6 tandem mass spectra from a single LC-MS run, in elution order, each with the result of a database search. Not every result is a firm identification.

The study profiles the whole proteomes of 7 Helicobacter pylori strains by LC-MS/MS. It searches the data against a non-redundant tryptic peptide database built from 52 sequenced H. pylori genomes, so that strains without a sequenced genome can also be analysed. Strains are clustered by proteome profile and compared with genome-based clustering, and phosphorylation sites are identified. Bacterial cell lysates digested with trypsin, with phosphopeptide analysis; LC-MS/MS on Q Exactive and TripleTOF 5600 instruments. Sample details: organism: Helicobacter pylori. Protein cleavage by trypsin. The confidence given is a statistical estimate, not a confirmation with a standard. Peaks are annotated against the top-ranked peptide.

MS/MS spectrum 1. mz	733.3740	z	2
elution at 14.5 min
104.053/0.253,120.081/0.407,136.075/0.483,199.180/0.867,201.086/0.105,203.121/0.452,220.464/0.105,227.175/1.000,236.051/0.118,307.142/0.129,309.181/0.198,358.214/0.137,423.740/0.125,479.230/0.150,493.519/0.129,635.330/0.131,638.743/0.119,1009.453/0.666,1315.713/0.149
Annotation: 307.142 = y2 | 479.230 = y4 | 635.330 = y6 | 1009.453 = y10 | 227.175 = b2 | 358.214 = b3 | 199.180 = a2 | 104.053 = imm. M
Putative peptide: LLMVGTSEGVATC(+57.02)K
Certainty: good, 90%
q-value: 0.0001

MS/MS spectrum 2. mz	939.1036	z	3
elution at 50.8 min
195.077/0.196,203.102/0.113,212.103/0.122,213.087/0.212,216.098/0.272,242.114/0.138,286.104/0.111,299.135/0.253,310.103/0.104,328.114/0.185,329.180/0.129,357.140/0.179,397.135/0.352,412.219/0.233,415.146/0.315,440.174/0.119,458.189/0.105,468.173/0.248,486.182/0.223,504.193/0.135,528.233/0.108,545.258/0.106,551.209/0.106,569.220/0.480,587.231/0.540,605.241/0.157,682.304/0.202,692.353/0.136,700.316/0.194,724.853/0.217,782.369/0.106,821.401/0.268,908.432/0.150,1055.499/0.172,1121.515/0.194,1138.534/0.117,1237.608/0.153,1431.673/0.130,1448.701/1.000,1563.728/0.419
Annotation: 692.353 = y7 | 821.401 = y8 | 908.432 = y9 | 1055.499 = y10 | 504.193 = b5 | 486.182 = b5-H2O
Putative peptide: AETDSATINTTVDPNVMFSESSTGNVK
Certainty: tentative, 60%

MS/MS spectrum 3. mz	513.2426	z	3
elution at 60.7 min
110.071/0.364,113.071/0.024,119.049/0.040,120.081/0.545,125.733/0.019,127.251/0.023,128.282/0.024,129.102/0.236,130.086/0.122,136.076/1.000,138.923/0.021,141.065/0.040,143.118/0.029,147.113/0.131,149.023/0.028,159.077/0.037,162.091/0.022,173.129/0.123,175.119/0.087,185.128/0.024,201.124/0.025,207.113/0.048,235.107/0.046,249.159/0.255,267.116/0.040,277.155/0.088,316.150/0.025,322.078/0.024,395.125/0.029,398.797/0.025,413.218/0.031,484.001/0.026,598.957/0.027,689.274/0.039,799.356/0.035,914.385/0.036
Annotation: 147.113 = y1 | 413.218 = y3 | 207.113 = y3++ | 799.356 = y7 | 914.385 = y8 | 277.155 = b2 | 129.102 = y1-H2O | 130.086 = y1-NH3 | 249.159 = a2 | 173.129 = int SL-CO | 201.124 = int SL | 235.107 = int FS | 316.150 = int SLD | 110.071 = imm. H | 120.081 = imm. F | 136.076 = imm. Y
Putative peptide: YLFSLDAEDAHEK
Certainty: tentative, 60%
Runners-up: YLFSIDAEDAHEK (speculative, 25%)
I/L variants: identical fragment masses.

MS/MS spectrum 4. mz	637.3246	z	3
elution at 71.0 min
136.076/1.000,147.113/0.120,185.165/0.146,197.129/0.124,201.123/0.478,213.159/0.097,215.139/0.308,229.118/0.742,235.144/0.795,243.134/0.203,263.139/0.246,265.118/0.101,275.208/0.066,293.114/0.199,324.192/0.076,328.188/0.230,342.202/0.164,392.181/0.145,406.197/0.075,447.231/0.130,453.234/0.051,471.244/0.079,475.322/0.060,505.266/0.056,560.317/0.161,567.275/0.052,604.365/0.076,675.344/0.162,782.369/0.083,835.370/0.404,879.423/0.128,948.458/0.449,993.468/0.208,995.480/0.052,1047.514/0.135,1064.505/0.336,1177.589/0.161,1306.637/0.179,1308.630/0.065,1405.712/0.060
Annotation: 147.113 = y1 | 275.208 = y2 | 475.322 = y4 | 604.365 = y5 | 879.423 = y7 | 993.468 = y8 | 1064.505 = y9 | 1177.589 = y10 | 1306.637 = y11 | 1405.712 = y12 | 263.139 = b2 | 392.181 = b3 | 505.266 = b4 | 235.144 = a2 | 185.165 = int IV-CO | 201.123 = int SL | 213.159 = int IV | 215.139 = int EI-CO | 229.118 = int VE | 243.134 = int EI | 265.118 = int YE-CO | 293.114 = int YE | 324.192 = int EIV-H2O | 342.202 = int EIV | 406.197 = int YEI | 471.244 = int EIVE | 136.076 = imm. Y
Putative peptide: VYEIVEIANC(+57.02)DESLKK
Certainty: firm, 99%
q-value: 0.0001

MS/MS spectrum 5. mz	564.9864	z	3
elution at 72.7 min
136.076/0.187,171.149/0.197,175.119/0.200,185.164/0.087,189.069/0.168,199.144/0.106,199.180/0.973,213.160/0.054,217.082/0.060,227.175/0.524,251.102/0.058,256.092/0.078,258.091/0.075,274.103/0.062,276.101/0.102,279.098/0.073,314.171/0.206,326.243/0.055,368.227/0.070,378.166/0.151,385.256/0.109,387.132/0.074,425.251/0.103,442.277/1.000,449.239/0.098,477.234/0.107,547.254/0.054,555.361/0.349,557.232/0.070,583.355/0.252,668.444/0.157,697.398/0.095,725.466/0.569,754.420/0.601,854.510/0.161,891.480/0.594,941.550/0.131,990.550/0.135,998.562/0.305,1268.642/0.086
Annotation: 175.119 = y1 | 385.256 = y3 | 583.355 = y5 | 697.398 = y6 | 754.420 = y7 | 891.480 = y8 | 990.550 = y9 | 1268.642 = y11 | 227.175 = b2 | 326.243 = b3 | 368.227 = y3-NH3 | 199.180 = a2 | 171.149 = int VV-CO | 185.164 = int LV-CO | 199.144 = int VV | 213.160 = int LV | 251.102 = int DY-CO | 279.098 = int DY | 314.171 = int VVD | 378.166 = int VDY | 477.234 = int VVDY | 136.076 = imm. Y
Putative peptide: LLVVDYVHGNPTPIR
Certainty: firm, 99%
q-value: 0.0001 | Protein match: Plasminogen-binding protein PgbB (pgbB, O25534) | Organism: Helicobacter pylori
Apparently also in the isolation window: MGSEGLIPGLR (2+), giving 189.069 = b2 | 276.101 = b3 | 442.277 = y4 | 555.361 = y5 | 668.444 = y6 | 725.466 = y7 | 854.510 = y8 | 998.562 = y10

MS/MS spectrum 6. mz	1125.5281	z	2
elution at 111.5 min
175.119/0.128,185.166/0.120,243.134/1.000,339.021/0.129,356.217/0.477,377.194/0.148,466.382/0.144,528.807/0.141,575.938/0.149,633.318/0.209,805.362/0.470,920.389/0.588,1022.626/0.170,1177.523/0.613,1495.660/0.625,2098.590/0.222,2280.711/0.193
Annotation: 175.119 = y1 | 377.194 = y3 | 633.318 = y6 | 805.362 = y8 | 920.389 = y9 | 1177.523 = y12 | 1495.660 = y15 | 243.134 = b2 | 356.217 = b3
Putative peptide: LELVDGQGNFGSIDGDNAAAMR
Certainty: good, 90%
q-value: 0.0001 | Protein match: DNA gyrase subunit A (gyrA, P48370) | Organism: Helicobacter pylori